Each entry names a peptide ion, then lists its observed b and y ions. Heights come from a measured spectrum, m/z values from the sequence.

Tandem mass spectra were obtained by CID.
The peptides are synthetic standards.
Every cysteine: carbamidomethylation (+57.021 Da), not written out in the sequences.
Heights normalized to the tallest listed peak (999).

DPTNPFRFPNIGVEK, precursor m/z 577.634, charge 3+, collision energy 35
<peaks>
mz 188.116, intensity 1, assignment y3²⁺
mz 213.087, intensity 25, assignment b2
mz 273.168, intensity 5, assignment y5²⁺
mz 276.155, intensity 9, assignment y2
mz 314.135, intensity 39, assignment b3
mz 330.190, intensity 7, assignment y6²⁺
mz 375.224, intensity 21, assignment y3
mz 378.716, intensity 43, assignment y7²⁺
mz 414.704, intensity 29, assignment b7²⁺
mz 428.178, intensity 93, assignment b4
mz 432.245, intensity 29, assignment y4
mz 452.250, intensity 26, assignment y8²⁺
mz 488.238, intensity 22, assignment b8²⁺
mz 525.230, intensity 17, assignment b5
mz 530.301, intensity 24, assignment y9²⁺
mz 536.764, intensity 15, assignment b9²⁺
mz 545.329, intensity 54, assignment y5
mz 593.786, intensity 17, assignment b10²⁺
mz 603.835, intensity 61, assignment y10²⁺
mz 650.328, intensity 19, assignment b11²⁺
mz 652.362, intensity 999, assignment y11²⁺
mz 659.372, intensity 28, assignment y6
mz 672.299, intensity 13, assignment b6
mz 678.838, intensity 16, assignment b12²⁺
mz 709.383, intensity 324, assignment y12²⁺
mz 756.425, intensity 62, assignment y7
mz 759.907, intensity 257, assignment y13²⁺
mz 792.894, intensity 28, assignment b14²⁺
mz 808.433, intensity 9, assignment y14²⁺
mz 828.400, intensity 7, assignment b7
mz 903.493, intensity 19, assignment y8
mz 975.468, intensity 5, assignment b8
</peaks>

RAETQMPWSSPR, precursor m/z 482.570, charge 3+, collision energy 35
<peaks>
mz 175.119, intensity 21, assignment y1
mz 179.098, intensity 3, assignment b3²⁺
mz 180.106, intensity 2, assignment y3²⁺
mz 223.622, intensity 1, assignment y4²⁺
mz 228.146, intensity 13, assignment b2
mz 272.172, intensity 31, assignment y2
mz 293.651, intensity 29, assignment b5²⁺
mz 316.661, intensity 8, assignment y5²⁺
mz 357.188, intensity 33, assignment b3
mz 359.171, intensity 277, assignment b6²⁺
mz 359.204, intensity 277, assignment y3
mz 365.188, intensity 999, assignment y6²⁺
mz 407.697, intensity 74, assignment b7²⁺
mz 430.708, intensity 165, assignment y7²⁺
mz 446.236, intensity 143, assignment y4
mz 458.236, intensity 21, assignment b4
mz 494.737, intensity 5, assignment y8²⁺
mz 500.737, intensity 66, assignment b8²⁺
mz 544.253, intensity 105, assignment b9²⁺
mz 545.261, intensity 60, assignment y9²⁺
mz 586.294, intensity 464, assignment b5
mz 609.782, intensity 100, assignment y10²⁺
mz 632.315, intensity 106, assignment y5
mz 636.296, intensity 10, assignment b11²⁺
mz 717.335, intensity 690, assignment b6
mz 729.368, intensity 539, assignment y6
mz 814.388, intensity 3, assignment b7
mz 860.408, intensity 33, assignment y7
mz 1000.467, intensity 4, assignment b8
mz 1087.499, intensity 1, assignment b9
mz 1089.515, intensity 1, assignment y9
</peaks>

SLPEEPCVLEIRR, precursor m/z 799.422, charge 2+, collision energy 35
<peaks>
mz 298.176, intensity 5, assignment b3
mz 331.220, intensity 7, assignment y2
mz 393.253, intensity 4, assignment y6²⁺
mz 427.219, intensity 44, assignment b4
mz 444.304, intensity 132, assignment y3
mz 473.269, intensity 18, assignment y7²⁺
mz 521.795, intensity 999, assignment y8²⁺
mz 556.261, intensity 60, assignment b5
mz 573.347, intensity 28, assignment y4
mz 586.316, intensity 255, assignment y9²⁺
mz 650.838, intensity 12, assignment y10²⁺
mz 686.431, intensity 47, assignment y5
mz 699.364, intensity 981, assignment y11²⁺
mz 712.366, intensity 35, assignment b12²⁺
mz 755.906, intensity 55, assignment y12²⁺
mz 785.499, intensity 32, assignment y6
mz 813.345, intensity 3, assignment b7
mz 912.413, intensity 11, assignment b8
mz 945.530, intensity 18, assignment y7
mz 1025.497, intensity 367, assignment b9
mz 1042.583, intensity 167, assignment y8
mz 1154.540, intensity 92, assignment b10
mz 1171.625, intensity 15, assignment y9
mz 1267.624, intensity 6, assignment b11
mz 1300.668, intensity 12, assignment y10
mz 1397.721, intensity 20, assignment y11
mz 1423.725, intensity 109, assignment b12
</peaks>

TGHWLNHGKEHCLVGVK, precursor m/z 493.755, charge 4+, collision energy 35
<peaks>
mz 147.113, intensity 71, assignment y1
mz 159.076, intensity 32, assignment b2
mz 241.611, intensity 4, assignment b4²⁺
mz 246.181, intensity 31, assignment y2
mz 258.181, intensity 12, assignment y5²⁺
mz 271.486, intensity 13, assignment y7³⁺
mz 296.135, intensity 181, assignment b3
mz 298.153, intensity 14, assignment b5²⁺
mz 303.203, intensity 135, assignment y3
mz 314.501, intensity 23, assignment y8³⁺
mz 338.197, intensity 144, assignment y6²⁺
mz 344.510, intensity 161, assignment b9³⁺
mz 355.174, intensity 18, assignment b6²⁺
mz 376.206, intensity 68, assignment y10³⁺
mz 387.525, intensity 36, assignment b10³⁺
mz 402.271, intensity 255, assignment y4
mz 406.726, intensity 185, assignment y7²⁺
mz 421.892, intensity 257, assignment y11³⁺
mz 423.704, intensity 214, assignment b7²⁺
mz 433.211, intensity 258, assignment b11³⁺
mz 452.215, intensity 80, assignment b8²⁺
mz 459.907, intensity 141, assignment y12³⁺
mz 471.247, intensity 155, assignment y8²⁺
mz 482.215, intensity 276, assignment b4
mz 486.555, intensity 169, assignment b12³⁺
mz 497.601, intensity 5, assignment y13³⁺
mz 515.355, intensity 212, assignment y5
mz 516.262, intensity 43, assignment b9²⁺
mz 524.249, intensity 266, assignment b13³⁺
mz 535.295, intensity 70, assignment y9²⁺
mz 557.272, intensity 208, assignment b14³⁺
mz 559.628, intensity 999, assignment y14³⁺
mz 563.805, intensity 632, assignment y10²⁺
mz 576.279, intensity 417, assignment b15³⁺
mz 580.783, intensity 24, assignment b10²⁺
mz 595.299, intensity 115, assignment b5
mz 605.314, intensity 411, assignment y15³⁺
mz 609.302, intensity 588, assignment b16³⁺
mz 624.321, intensity 196, assignment y16³⁺
mz 632.335, intensity 166, assignment y11²⁺
mz 649.313, intensity 152, assignment b11²⁺
mz 675.386, intensity 234, assignment y6
mz 689.356, intensity 122, assignment y12²⁺
mz 709.342, intensity 95, assignment b6
mz 729.328, intensity 19, assignment b12²⁺
mz 745.898, intensity 15, assignment y13²⁺
mz 785.870, intensity 70, assignment b13²⁺
mz 812.445, intensity 30, assignment y7
mz 835.404, intensity 17, assignment b14²⁺
mz 838.938, intensity 13, assignment y14²⁺
mz 846.401, intensity 19, assignment b7
mz 863.915, intensity 74, assignment b15²⁺
mz 903.422, intensity 9, assignment b8
mz 907.468, intensity 2, assignment y15²⁺
mz 941.487, intensity 5, assignment y8
mz 1031.517, intensity 7, assignment b9
mz 1069.582, intensity 3, assignment y9
mz 1126.604, intensity 10, assignment y10
</peaks>

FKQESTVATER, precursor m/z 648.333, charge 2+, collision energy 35
<peaks>
mz 276.171, intensity 240, assignment b2
mz 288.161, intensity 8, assignment y5²⁺
mz 304.162, intensity 19, assignment y2
mz 310.656, intensity 1, assignment b5²⁺
mz 361.179, intensity 1, assignment b6²⁺
mz 404.229, intensity 161, assignment b3
mz 405.209, intensity 115, assignment y3
mz 446.232, intensity 5, assignment b8²⁺
mz 476.246, intensity 213, assignment y4
mz 510.751, intensity 21, assignment y9²⁺
mz 533.272, intensity 74, assignment b4
mz 561.277, intensity 1, assignment b10²⁺
mz 575.315, intensity 327, assignment y5
mz 620.304, intensity 73, assignment b5
mz 676.362, intensity 136, assignment y6
mz 721.352, intensity 33, assignment b6
mz 763.394, intensity 356, assignment y7
mz 820.420, intensity 78, assignment b7
mz 891.457, intensity 63, assignment b8
mz 892.437, intensity 468, assignment y8
mz 992.505, intensity 24, assignment b9
mz 1020.496, intensity 999, assignment y9
mz 1121.547, intensity 57, assignment b10
mz 1148.591, intensity 6, assignment y10
</peaks>

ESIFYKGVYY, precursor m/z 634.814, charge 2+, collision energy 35
<peaks>
mz 182.081, intensity 134, assignment y1
mz 217.082, intensity 37, assignment b2
mz 315.168, intensity 3, assignment y5²⁺
mz 330.166, intensity 82, assignment b3
mz 345.145, intensity 999, assignment y2
mz 396.700, intensity 5, assignment y6²⁺
mz 413.211, intensity 6, assignment b7²⁺
mz 462.745, intensity 8, assignment b8²⁺
mz 470.234, intensity 48, assignment y7²⁺
mz 477.234, intensity 71, assignment b4
mz 501.234, intensity 62, assignment y4
mz 526.776, intensity 176, assignment y8²⁺
mz 544.277, intensity 132, assignment b9²⁺
mz 570.292, intensity 16, assignment y9²⁺
mz 629.329, intensity 82, assignment y5
mz 640.298, intensity 22, assignment b5
mz 768.393, intensity 45, assignment b6
mz 792.393, intensity 702, assignment y6
mz 825.414, intensity 16, assignment b7
mz 924.483, intensity 602, assignment b8
mz 939.461, intensity 602, assignment y7
mz 1052.545, intensity 131, assignment y8
mz 1087.546, intensity 489, assignment b9
mz 1139.577, intensity 6, assignment y9
</peaks>

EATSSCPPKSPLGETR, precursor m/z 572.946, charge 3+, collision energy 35
<peaks>
mz 175.119, intensity 3, assignment y1
mz 201.087, intensity 14, assignment b2
mz 203.108, intensity 1, assignment y3²⁺
mz 231.619, intensity 3, assignment y4²⁺
mz 276.167, intensity 41, assignment y2
mz 288.161, intensity 6, assignment y5²⁺
mz 302.135, intensity 9, assignment b3
mz 336.687, intensity 256, assignment y6²⁺
mz 380.203, intensity 48, assignment y7²⁺
mz 389.167, intensity 3, assignment b4
mz 405.209, intensity 23, assignment y3
mz 444.251, intensity 45, assignment y8²⁺
mz 462.231, intensity 337, assignment y4
mz 476.199, intensity 11, assignment b5
mz 479.719, intensity 6, assignment b9²⁺
mz 492.777, intensity 93, assignment y9²⁺
mz 523.235, intensity 10, assignment b10²⁺
mz 541.304, intensity 999, assignment y10²⁺
mz 575.315, intensity 4, assignment y5
mz 621.319, intensity 835, assignment y11²⁺
mz 628.303, intensity 13, assignment b12²⁺
mz 636.229, intensity 8, assignment b6
mz 664.835, intensity 820, assignment y12²⁺
mz 672.367, intensity 188, assignment y6
mz 708.351, intensity 630, assignment y13²⁺
mz 721.335, intensity 13, assignment b14²⁺
mz 758.875, intensity 510, assignment y14²⁺
mz 759.400, intensity 510, assignment y7
mz 771.859, intensity 2, assignment b15²⁺
mz 794.393, intensity 21, assignment y15²⁺
mz 830.335, intensity 5, assignment b8
mz 887.495, intensity 2, assignment y8
mz 958.430, intensity 1, assignment b9
mz 1045.462, intensity 2, assignment b10
mz 1081.600, intensity 1, assignment y10
mz 1142.515, intensity 1, assignment b11
</peaks>

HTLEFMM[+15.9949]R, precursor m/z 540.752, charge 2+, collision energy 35
<peaks>
mz 175.119, intensity 30, assignment y1
mz 239.114, intensity 396, assignment b2
mz 241.124, intensity 8, assignment b4²⁺
mz 322.154, intensity 27, assignment y2
mz 352.198, intensity 28, assignment b3
mz 365.157, intensity 4, assignment y5²⁺
mz 380.178, intensity 11, assignment b6²⁺
mz 421.699, intensity 21, assignment y6²⁺
mz 453.195, intensity 63, assignment y3
mz 472.222, intensity 41, assignment y7²⁺
mz 481.241, intensity 122, assignment b4
mz 600.263, intensity 210, assignment y4
mz 628.309, intensity 45, assignment b5
mz 729.306, intensity 293, assignment y5
mz 759.349, intensity 31, assignment b6
mz 842.390, intensity 999, assignment y6
mz 906.385, intensity 35, assignment b7
mz 943.438, intensity 457, assignment y7
</peaks>

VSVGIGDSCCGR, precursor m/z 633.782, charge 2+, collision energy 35
<peaks>
mz 187.108, intensity 8, assignment b2
mz 232.140, intensity 11, assignment y2
mz 286.176, intensity 8, assignment b3
mz 343.198, intensity 52, assignment b4
mz 392.171, intensity 31, assignment y3
mz 406.145, intensity 4, assignment y7²⁺
mz 456.282, intensity 151, assignment b5
mz 462.687, intensity 22, assignment y8²⁺
mz 491.197, intensity 63, assignment y9²⁺
mz 513.303, intensity 18, assignment b6
mz 540.732, intensity 579, assignment y10²⁺
mz 552.202, intensity 53, assignment y4
mz 584.248, intensity 95, assignment y11²⁺
mz 639.234, intensity 48, assignment y5
mz 715.362, intensity 15, assignment b8
mz 754.261, intensity 153, assignment y6
mz 811.282, intensity 999, assignment y7
mz 875.393, intensity 10, assignment b9
mz 924.366, intensity 112, assignment y8
mz 981.388, intensity 278, assignment y9
mz 1035.423, intensity 9, assignment b10
mz 1080.456, intensity 35, assignment y10
mz 1092.445, intensity 7, assignment b11
mz 1167.488, intensity 7, assignment y11
</peaks>

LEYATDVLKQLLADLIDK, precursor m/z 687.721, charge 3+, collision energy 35
<peaks>
mz 243.134, intensity 122, assignment b2
mz 262.140, intensity 20, assignment y2
mz 302.171, intensity 8, assignment y5²⁺
mz 375.224, intensity 26, assignment y3
mz 394.232, intensity 14, assignment y7²⁺
mz 406.197, intensity 26, assignment b3
mz 477.234, intensity 16, assignment b4
mz 488.308, intensity 30, assignment y4
mz 517.282, intensity 30, assignment b9²⁺
mz 578.282, intensity 23, assignment b5
mz 578.850, intensity 38, assignment y10²⁺
mz 581.311, intensity 137, assignment b10²⁺
mz 603.335, intensity 145, assignment y5
mz 635.392, intensity 41, assignment y11²⁺
mz 637.853, intensity 197, assignment b11²⁺
mz 674.372, intensity 289, assignment y6
mz 693.309, intensity 4, assignment b6
mz 694.395, intensity 21, assignment b12²⁺
mz 729.914, intensity 46, assignment b13²⁺
mz 742.440, intensity 28, assignment y13²⁺
mz 787.427, intensity 236, assignment b14²⁺
mz 787.456, intensity 236, assignment y7
mz 792.377, intensity 57, assignment b7
mz 792.964, intensity 57, assignment y14²⁺
mz 828.483, intensity 135, assignment y15²⁺
mz 843.969, intensity 43, assignment b15²⁺
mz 900.511, intensity 104, assignment b16²⁺
mz 900.540, intensity 104, assignment y8
mz 905.461, intensity 43, assignment b8
mz 910.014, intensity 999, assignment y16²⁺
mz 958.025, intensity 32, assignment b17²⁺
mz 974.536, intensity 56, assignment y17²⁺
mz 1028.599, intensity 20, assignment y9
mz 1033.556, intensity 33, assignment b9
mz 1156.694, intensity 9, assignment y10
mz 1161.615, intensity 41, assignment b10
mz 1269.778, intensity 1, assignment y11
mz 1274.699, intensity 11, assignment b11
mz 1387.783, intensity 4, assignment b12
mz 1458.820, intensity 1, assignment b13
</peaks>

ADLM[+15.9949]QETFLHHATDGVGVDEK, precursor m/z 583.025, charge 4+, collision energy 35
<peaks>
mz 187.071, intensity 79, assignment b2
mz 245.629, intensity 27, assignment y4²⁺
mz 274.140, intensity 130, assignment y5²⁺
mz 276.155, intensity 189, assignment y2
mz 300.155, intensity 46, assignment b3
mz 323.674, intensity 23, assignment y6²⁺
mz 352.185, intensity 8, assignment y7²⁺
mz 376.516, intensity 12, assignment y11³⁺
mz 391.182, intensity 163, assignment y3
mz 409.698, intensity 18, assignment y8²⁺
mz 447.191, intensity 53, assignment b4
mz 447.208, intensity 53, assignment b11³⁺
mz 459.897, intensity 30, assignment y13³⁺
mz 460.222, intensity 30, assignment y9²⁺
mz 470.887, intensity 4, assignment b12³⁺
mz 490.251, intensity 102, assignment y4
mz 504.570, intensity 124, assignment b13³⁺
mz 508.920, intensity 50, assignment y14³⁺
mz 542.912, intensity 207, assignment b14³⁺
mz 547.272, intensity 999, assignment y5
mz 561.919, intensity 186, assignment b15³⁺
mz 564.270, intensity 89, assignment y11²⁺
mz 575.249, intensity 44, assignment b5
mz 594.942, intensity 25, assignment b16³⁺
mz 601.779, intensity 4, assignment b10²⁺
mz 613.949, intensity 24, assignment b17³⁺
mz 632.799, intensity 89, assignment y12²⁺
mz 646.341, intensity 85, assignment y6
mz 670.309, intensity 16, assignment b11²⁺
mz 689.341, intensity 129, assignment y13²⁺
mz 703.362, intensity 112, assignment y7
mz 704.292, intensity 79, assignment b6
mz 705.827, intensity 51, assignment b12²⁺
mz 728.328, intensity 42, assignment b20³⁺
mz 753.351, intensity 374, assignment y20³⁺
mz 756.351, intensity 26, assignment b13²⁺
mz 805.340, intensity 63, assignment b7
mz 813.865, intensity 130, assignment b14²⁺
mz 818.389, intensity 68, assignment y8
mz 891.909, intensity 359, assignment b16²⁺
mz 919.437, intensity 10, assignment y9
mz 941.950, intensity 9, assignment y17²⁺
mz 952.408, intensity 31, assignment b8
mz 990.474, intensity 13, assignment y10
mz 1027.468, intensity 9, assignment b19²⁺
mz 1065.492, intensity 3, assignment b9
mz 1091.989, intensity 1, assignment b20²⁺
mz 1127.533, intensity 5, assignment y11
mz 1202.551, intensity 4, assignment b10
</peaks>

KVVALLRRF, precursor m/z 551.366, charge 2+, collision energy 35
<peaks>
mz 166.086, intensity 5, assignment y1
mz 228.171, intensity 10, assignment b2
mz 256.184, intensity 1, assignment b5²⁺
mz 296.190, intensity 1, assignment y4²⁺
mz 322.187, intensity 18, assignment y2
mz 327.239, intensity 9, assignment b3
mz 388.250, intensity 8, assignment y6²⁺
mz 390.776, intensity 3, assignment b7²⁺
mz 398.276, intensity 11, assignment b4
mz 437.785, intensity 31, assignment y7²⁺
mz 468.827, intensity 190, assignment b8²⁺
mz 478.288, intensity 999, assignment y3
mz 487.319, intensity 23, assignment y8²⁺
mz 511.360, intensity 16, assignment b5
mz 591.373, intensity 5, assignment y4
mz 624.444, intensity 11, assignment b6
mz 704.457, intensity 6, assignment y5
mz 775.494, intensity 10, assignment y6
mz 780.545, intensity 41, assignment b7
mz 874.562, intensity 12, assignment y7
mz 936.647, intensity 5, assignment b8
mz 973.631, intensity 8, assignment y8
</peaks>